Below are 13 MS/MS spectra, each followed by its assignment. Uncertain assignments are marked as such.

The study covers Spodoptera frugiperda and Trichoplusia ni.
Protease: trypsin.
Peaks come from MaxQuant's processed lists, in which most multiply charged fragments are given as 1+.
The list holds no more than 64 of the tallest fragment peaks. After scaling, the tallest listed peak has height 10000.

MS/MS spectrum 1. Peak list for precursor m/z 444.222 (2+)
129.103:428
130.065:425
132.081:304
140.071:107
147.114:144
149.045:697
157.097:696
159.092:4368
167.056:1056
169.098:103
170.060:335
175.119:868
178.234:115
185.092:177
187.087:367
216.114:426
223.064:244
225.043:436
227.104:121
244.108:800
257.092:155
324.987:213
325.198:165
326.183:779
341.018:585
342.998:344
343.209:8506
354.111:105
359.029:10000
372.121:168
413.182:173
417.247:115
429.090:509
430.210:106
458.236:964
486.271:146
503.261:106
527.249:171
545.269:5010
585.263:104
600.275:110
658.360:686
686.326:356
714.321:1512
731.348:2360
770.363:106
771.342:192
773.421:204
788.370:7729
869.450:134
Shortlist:
  VGWSDPAR: 99%
Share of listed intensity explained: 65%; Bond coverage: 6 of 7; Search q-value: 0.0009; From protein: L-xylulose reductase-like (LOC113492142, A0A7E5VAG5); Species: Trichoplusia ni; Neutral mass: 886.429 Da; Order not fixed by the main ion series: P6-A7
Interpreted peaks:
a2: 129.103
b2: 157.097
imm W: 159.092
internal-PA: 169.098
y1: 175.119
internal-GW-CO: 216.114
internal-GW: 244.108
y3-H2O: 325.198
y3-NH3: 326.183
y3: 343.209
b4: 430.210
y4: 458.236
y5: 545.269
y6-NH3: 714.321
y6: 731.348
y7-H2O: 770.363
y7-NH3: 771.342
y7: 788.370

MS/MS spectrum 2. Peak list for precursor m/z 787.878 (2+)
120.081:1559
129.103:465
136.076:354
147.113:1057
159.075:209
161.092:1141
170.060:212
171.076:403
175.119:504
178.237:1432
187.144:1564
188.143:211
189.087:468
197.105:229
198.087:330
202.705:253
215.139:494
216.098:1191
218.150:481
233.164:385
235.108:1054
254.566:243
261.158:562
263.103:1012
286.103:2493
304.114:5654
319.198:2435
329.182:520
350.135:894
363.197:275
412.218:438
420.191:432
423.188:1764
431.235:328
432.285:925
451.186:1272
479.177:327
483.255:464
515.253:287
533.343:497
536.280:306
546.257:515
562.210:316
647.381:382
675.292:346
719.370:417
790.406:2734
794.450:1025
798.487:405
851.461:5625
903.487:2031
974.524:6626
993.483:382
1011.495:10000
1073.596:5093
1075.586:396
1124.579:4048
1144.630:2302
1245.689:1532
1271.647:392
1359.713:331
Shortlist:
  TSDFLC[Carbamidomethyl]GFNTITAK: 99%
Share of listed intensity explained: 62%; Bond coverage: 9 of 13; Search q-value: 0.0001; From protein: Structural maintenance of chromosomes protein (LOC113499145, A0A7E5W3U5); Species: Trichoplusia ni; Neutral mass: 1573.741 Da; Order not fixed by the main ion series: T1-S2, G7-T10
Interpreted peaks:
imm F: 120.081
y1-H2O: 129.103
y1: 147.113
a2: 161.092
b2-H2O: 171.076
internal-TI-CO: 187.144
b2: 189.087
internal-NT-H2O: 198.087
internal-TI: 215.139
internal-NT: 216.098
y2: 218.150
internal-FL-CO: 233.164
internal-DF-CO: 235.108
internal-FL: 261.158
internal-DF: 263.103
b3-H2O: 286.103
b3: 304.114
y3: 319.198
internal-NTI: 329.182
internal-SDF: 350.135
internal-GFNT: 420.191
a4: 423.188
y4: 432.285
b4: 451.186
b5-H2O: 546.257
y8: 851.461
y9-H2O: 993.483
y9: 1011.495
y10: 1124.579
y11: 1271.647

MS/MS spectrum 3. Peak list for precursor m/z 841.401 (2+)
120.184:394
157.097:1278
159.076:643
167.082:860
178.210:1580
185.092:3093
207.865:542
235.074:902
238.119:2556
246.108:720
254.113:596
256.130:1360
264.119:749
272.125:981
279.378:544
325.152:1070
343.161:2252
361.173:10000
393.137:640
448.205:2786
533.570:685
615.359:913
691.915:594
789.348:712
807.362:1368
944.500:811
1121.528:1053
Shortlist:
  M[Oxidation]SLDTSGVSQVLSPSAS: 90%
Share of listed intensity explained: 80%; Bond coverage: 6 of 16; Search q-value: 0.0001; From protein: Cyclin-H (LOC113501981, A0A7E5WFD6); Species: Trichoplusia ni; Neutral mass: 1680.787 Da; Order not fixed by the main ion series: M1-S2, L3-V8, S9-V11, S15-S17
Interpreted peaks:
internal-GV: 157.097
y2-H2O: 159.076
internal-SP-H2O: 167.082
internal-SP: 185.092
b2: 235.074
internal-PSA-H2O: 238.119
y3-H2O: 246.108
internal-SPS-H2O: 254.113
internal-PSA: 256.130
y3: 264.119
internal-SPS: 272.125
y4-H2O: 343.161
y4: 361.173
y5: 448.205
b8-H2O: 789.348
b8: 807.362
b11: 1121.528

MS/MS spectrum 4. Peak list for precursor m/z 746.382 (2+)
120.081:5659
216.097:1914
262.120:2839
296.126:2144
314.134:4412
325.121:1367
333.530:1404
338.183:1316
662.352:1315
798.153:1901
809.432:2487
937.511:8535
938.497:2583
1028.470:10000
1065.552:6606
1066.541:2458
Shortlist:
  DPTLQGAFSGVFPR: 90%
Share of listed intensity explained: 40%; Bond coverage: 4 of 13; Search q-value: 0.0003; From protein: Pre-mRNA-splicing factor CWC22 homolog (LOC113501064, A0A7E5WB16); Species: Trichoplusia ni; Neutral mass: 1490.749 Da; Order not fixed by the main ion series: D1-T3, Q5-A7, S9-R14
Interpreted peaks:
imm F: 120.081
b3-H2O: 296.126
b3: 314.134
y6: 662.352
y7: 809.432
y10: 1065.552

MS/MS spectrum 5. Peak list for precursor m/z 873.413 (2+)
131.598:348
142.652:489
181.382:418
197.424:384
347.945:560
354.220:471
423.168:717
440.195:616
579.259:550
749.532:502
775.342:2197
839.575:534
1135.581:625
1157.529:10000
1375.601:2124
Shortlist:
  GVTISMPGVEPQDMER: 60%
Neutral mass: 1744.811 Da
Interpreted peaks:
y10²⁺: 579.259
y6: 775.342
y10: 1157.529
y12: 1375.601

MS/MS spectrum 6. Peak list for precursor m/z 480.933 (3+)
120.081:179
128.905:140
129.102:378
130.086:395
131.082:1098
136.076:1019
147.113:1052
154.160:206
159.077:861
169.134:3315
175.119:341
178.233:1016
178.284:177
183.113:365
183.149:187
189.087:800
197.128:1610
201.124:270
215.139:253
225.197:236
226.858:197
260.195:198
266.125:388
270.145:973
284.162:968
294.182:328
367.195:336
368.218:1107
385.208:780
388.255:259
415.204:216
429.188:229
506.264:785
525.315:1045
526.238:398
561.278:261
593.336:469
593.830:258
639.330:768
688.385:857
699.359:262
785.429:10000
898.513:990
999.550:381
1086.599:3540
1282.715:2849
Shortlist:
  GTPVSTLPYHQLK: 99%
Share of listed intensity explained: 82%; Bond coverage: 11 of 12; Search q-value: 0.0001; From protein: Ceramide phosphoethanolamine synthase (LOC113505072, A0A7E5WRG7); Species: Trichoplusia ni; Neutral mass: 1439.777 Da; Order not fixed by the main ion series: G1-T2
Interpreted peaks:
y1-H2O: 129.102
y1-NH3: 130.086
a2: 131.082
imm Y: 136.076
y1: 147.113
b2: 159.077
internal-PV-CO: 169.134
internal-ST: 189.087
internal-PV: 197.128
internal-TL: 215.139
y2: 260.195
internal-HQ: 266.125
internal-PVS: 284.162
internal-TPVS: 385.208
y3: 388.255
internal-YHQ: 429.188
y4: 525.315
internal-PYHQ: 526.238
y10²⁺: 593.336
b12-NH3²⁺: 639.330
y5: 688.385
y6: 785.429
y7: 898.513
y8: 999.550
y9: 1086.599
y11: 1282.715

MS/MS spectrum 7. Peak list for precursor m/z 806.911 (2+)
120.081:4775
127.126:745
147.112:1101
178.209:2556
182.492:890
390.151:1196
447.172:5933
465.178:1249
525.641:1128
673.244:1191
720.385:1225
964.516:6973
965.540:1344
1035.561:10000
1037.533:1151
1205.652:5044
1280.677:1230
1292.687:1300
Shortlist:
  [Acetyl]-MFSGIAGAFRSIGEK: 99%
Share of listed intensity explained: 79%; Bond coverage: 7 of 14; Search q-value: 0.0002; Neutral mass: 1611.807 Da; Order not fixed by the main ion series: G7-E14
Interpreted peaks:
imm F: 120.081
y1: 147.112
b3-H2O: 390.151
b4-H2O: 447.172
b4: 465.178
y14²⁺: 720.385
y9: 964.516
y10: 1035.561
y12: 1205.652
y13: 1292.687

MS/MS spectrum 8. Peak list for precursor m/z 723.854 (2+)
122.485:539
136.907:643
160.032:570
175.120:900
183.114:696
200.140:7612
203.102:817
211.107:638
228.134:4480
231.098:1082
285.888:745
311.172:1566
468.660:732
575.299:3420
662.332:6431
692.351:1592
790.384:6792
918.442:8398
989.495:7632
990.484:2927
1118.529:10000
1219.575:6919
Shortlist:
  NLTEAQQSPTMAR: 99%
Share of listed intensity explained: 89%; Bond coverage: 8 of 12; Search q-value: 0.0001; From protein: Late secretory pathway protein AVL9 homolog (LOC113501492, A0A7E5WE76); Species: Trichoplusia ni; Neutral mass: 1445.693 Da; Order not fixed by the main ion series: N1-L2, P9-A12
Interpreted peaks:
y1: 175.120
a2: 200.140
internal-TE-CO: 203.102
b2-NH3: 211.107
b2: 228.134
internal-TE: 231.098
b3-H2O: 311.172
y5: 575.299
y6: 662.332
y7: 790.384
y8: 918.442
y9: 989.495
y10: 1118.529
y11: 1219.575

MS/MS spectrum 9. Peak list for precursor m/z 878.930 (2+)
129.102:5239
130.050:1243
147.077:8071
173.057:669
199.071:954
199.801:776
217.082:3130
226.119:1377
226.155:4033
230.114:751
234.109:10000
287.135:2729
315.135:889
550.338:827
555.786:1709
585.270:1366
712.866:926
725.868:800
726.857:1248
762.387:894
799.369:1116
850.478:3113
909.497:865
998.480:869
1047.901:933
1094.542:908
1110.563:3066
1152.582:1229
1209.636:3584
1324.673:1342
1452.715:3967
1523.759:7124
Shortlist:
  GDKPKPQVMEVDGAASQ: 99%
Share of listed intensity explained: 80%; Bond coverage: 8 of 16; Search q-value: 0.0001; From protein: BAG domain-containing protein Samui isoform X1 (LOC113494748, A0A7E5VL35); Species: Trichoplusia ni; Neutral mass: 1755.845 Da; Order not fixed by the main ion series: G1-D2, K3-V8, M9-E10, G13-A14
Interpreted peaks:
y1-NH3: 130.050
y1: 147.077
b2: 173.057
y2-NH3: 217.082
internal-PQ: 226.119
internal-KP: 226.155
internal-AAS: 230.114
y2: 234.109
y3-H2O: 287.135
internal-PKPQV: 550.338
b10²⁺: 555.786
internal-PQVME: 585.270
b14²⁺: 726.857
b15²⁺: 762.387
b8: 850.478
b10: 1110.563
b11: 1209.636
b12: 1324.673
b14: 1452.715
b15: 1523.759

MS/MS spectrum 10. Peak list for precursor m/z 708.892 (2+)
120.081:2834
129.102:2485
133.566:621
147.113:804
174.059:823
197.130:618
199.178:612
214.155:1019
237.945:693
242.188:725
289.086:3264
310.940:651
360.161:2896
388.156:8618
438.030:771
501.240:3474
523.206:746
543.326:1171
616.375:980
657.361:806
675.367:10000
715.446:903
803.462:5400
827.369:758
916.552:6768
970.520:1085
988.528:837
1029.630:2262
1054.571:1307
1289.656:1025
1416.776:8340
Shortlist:
  [Acetyl]-MDVILKPASATTK: 99%
Share of listed intensity explained: 77%; Bond coverage: 7 of 12; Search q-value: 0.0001; From protein: Nucleolar protein 6-like (LOC113504068, A0A7E5WP85); Species: Trichoplusia ni; Neutral mass: 1415.769 Da; Order not fixed by the main ion series: P7-T12
Interpreted peaks:
y1-H2O: 129.102
y1: 147.113
b1: 174.059
internal-LK: 242.188
b2: 289.086
a3: 360.161
b3: 388.156
b4: 501.240
y7-H2O: 657.361
y7: 675.367
y8: 803.462
y9: 916.552
y10: 1029.630
precursor: 1416.776

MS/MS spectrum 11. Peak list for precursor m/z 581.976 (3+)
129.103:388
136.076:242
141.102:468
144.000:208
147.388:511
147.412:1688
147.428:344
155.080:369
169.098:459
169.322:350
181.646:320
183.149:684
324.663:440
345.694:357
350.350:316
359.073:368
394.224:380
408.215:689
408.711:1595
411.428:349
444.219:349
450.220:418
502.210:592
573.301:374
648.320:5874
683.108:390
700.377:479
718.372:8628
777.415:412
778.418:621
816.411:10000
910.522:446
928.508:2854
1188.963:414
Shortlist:
  KSTSSGLGPLPAPTTSDK: 90%
Share of listed intensity explained: 76%; Bond coverage: 5 of 17; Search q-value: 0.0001; Neutral mass: 1742.906 Da; Order not fixed by the main ion series: K1-G8, P11-A12, P13-T14, T15-K18
Interpreted peaks:
y1-H2O: 129.103
internal-PA-CO: 141.102
internal-GP: 155.080
internal-PA: 169.098
y6²⁺: 324.663
b9²⁺: 408.215
y8²⁺: 408.711
y4: 450.220
y6: 648.320
b8: 718.372
y8: 816.411
b10: 928.508

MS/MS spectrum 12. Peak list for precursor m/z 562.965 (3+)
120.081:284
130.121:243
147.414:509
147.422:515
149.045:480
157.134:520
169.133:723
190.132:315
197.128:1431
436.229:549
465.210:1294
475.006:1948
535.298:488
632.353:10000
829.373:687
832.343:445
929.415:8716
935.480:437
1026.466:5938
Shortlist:
  ALSNEANELLPVFNR: 90%
Share of listed intensity explained: 35%; Bond coverage: 4 of 14; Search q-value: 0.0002; Neutral mass: 1685.873 Da; Order not fixed by the main ion series: A1-E8, F13-R15
Interpreted peaks:
imm F: 120.081
a2: 157.134
y3: 436.229
y4: 535.298
y5: 632.353
b8: 829.373

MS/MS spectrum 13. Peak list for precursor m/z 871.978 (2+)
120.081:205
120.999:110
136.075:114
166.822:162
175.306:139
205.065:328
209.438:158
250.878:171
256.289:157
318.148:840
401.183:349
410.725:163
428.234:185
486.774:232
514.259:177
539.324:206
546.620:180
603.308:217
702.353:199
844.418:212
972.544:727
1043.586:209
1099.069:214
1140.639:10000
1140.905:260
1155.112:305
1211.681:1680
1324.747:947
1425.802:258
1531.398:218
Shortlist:
  M[Oxidation]GLTLAPAPSSALQLTR: 90%
Share of listed intensity explained: 82%; Bond coverage: 7 of 16; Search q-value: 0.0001; From protein: Erythroid differentiation-related factor 1 (LOC113495431, A0A7E5VNQ5); Species: Trichoplusia ni; Neutral mass: 1741.941 Da; Order not fixed by the main ion series: M1-G2, P9-R17
Interpreted peaks:
b2: 205.065
b3: 318.148
b4-H2O: 401.183
y9²⁺: 486.774
b6: 603.308
y9: 972.544
y10: 1043.586
y11: 1140.639
y12: 1211.681
y13: 1324.747
y14: 1425.802